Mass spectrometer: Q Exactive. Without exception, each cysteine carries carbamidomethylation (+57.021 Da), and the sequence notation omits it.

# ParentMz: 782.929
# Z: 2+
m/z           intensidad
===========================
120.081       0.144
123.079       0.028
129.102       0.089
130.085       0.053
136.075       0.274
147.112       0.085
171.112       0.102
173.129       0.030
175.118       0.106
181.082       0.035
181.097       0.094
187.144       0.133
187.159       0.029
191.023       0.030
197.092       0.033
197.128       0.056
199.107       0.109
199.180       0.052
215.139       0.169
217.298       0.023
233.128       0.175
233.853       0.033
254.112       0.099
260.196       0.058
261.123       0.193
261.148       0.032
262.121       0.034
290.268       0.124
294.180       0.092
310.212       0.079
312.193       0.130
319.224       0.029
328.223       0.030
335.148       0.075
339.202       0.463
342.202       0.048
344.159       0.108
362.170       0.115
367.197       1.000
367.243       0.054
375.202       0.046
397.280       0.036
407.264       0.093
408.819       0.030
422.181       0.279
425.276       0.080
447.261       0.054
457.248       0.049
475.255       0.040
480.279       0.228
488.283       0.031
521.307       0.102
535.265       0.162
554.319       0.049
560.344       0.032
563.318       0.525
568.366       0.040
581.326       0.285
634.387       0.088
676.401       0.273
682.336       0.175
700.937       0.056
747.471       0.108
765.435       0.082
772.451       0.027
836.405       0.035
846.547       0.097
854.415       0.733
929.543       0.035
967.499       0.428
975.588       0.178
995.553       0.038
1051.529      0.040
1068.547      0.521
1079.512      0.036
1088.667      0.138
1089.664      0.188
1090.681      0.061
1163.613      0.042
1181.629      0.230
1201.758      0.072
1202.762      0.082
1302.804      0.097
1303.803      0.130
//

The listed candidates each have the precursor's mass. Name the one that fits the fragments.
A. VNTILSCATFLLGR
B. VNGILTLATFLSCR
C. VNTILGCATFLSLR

B, i.e. VNGILTLATFLSCR. b and y ion matches: 1 for A, 9 for B and 2 for C.

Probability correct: 98%
Identified fragments:
| m/z | ion |
|---|---|
| 120.081 | imm F |
| 171.112 | internal-GI |
| 175.118 | y1+ |
| 187.144 | internal-LT-CO |
| 197.092 | b2-NH3+ |
| 197.128 | internal-LT-H2O |
| 215.139 | internal-LT |
| 254.112 | b3-NH3+ |
| 310.212 | internal-ILT-H2O |
| 328.223 | internal-ILT |
| 335.148 | y2+ |
| 367.197 | b4-NH3+ |
| 422.181 | y3+ |
| 480.279 | b5-NH3+ |
| 535.265 | y4+ |
| 581.326 | b6-NH3+ |
| 682.336 | y5+ |
| 836.405 | y7-H2O+ |
| 854.415 | y7+ |
| 967.499 | y8+ |
| 1051.529 | y9-NH3+ |
| 1068.547 | y9+ |
| 1163.613 | y10-H2O+ |
| 1181.629 | y10+ |